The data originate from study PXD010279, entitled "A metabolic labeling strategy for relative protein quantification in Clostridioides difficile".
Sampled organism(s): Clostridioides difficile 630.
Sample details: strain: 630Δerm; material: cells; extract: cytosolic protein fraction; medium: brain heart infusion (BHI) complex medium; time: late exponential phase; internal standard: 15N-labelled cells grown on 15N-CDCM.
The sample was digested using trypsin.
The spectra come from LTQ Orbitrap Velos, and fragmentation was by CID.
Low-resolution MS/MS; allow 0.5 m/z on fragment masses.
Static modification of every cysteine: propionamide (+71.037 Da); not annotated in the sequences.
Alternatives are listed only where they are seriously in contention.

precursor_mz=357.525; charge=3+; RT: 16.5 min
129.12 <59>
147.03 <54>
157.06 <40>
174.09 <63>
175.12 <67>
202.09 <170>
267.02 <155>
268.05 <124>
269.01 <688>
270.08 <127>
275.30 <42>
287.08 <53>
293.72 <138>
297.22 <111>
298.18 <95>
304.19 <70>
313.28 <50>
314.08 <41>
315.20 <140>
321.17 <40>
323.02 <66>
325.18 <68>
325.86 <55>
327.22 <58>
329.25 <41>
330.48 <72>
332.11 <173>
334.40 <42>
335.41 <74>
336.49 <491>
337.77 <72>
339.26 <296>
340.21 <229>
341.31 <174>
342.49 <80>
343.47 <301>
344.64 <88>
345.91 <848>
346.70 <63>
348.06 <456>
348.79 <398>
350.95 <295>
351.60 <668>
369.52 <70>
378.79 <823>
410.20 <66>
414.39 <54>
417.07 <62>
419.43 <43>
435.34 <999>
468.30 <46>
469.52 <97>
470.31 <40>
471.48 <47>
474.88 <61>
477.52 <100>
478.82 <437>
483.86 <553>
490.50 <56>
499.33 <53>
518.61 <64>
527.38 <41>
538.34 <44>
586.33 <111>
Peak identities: y5 = 499.33, y6 +S = 586.33, y6²⁺ = 293.72, y7²⁺ +V = 343.47, y8²⁺ +A = 378.79, y9²⁺ +I = 435.34, y10²⁺ +S = 478.82, b2 +NS = 202.09, b3-H2O = 297.22, a2 = 174.09, b3 or b7²⁺ = 315.20, parent-H2O³⁺ = 351.60
Leading candidate: NSIAVSGTHGK
Posterior probability: 0.99
Also possible: none
Explained intensity: 36%
Backbone bonds with an ion: 6 of 10
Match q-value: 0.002
Protein's organism: Clostridioides difficile
Precursor neutral mass: 1069.553 Da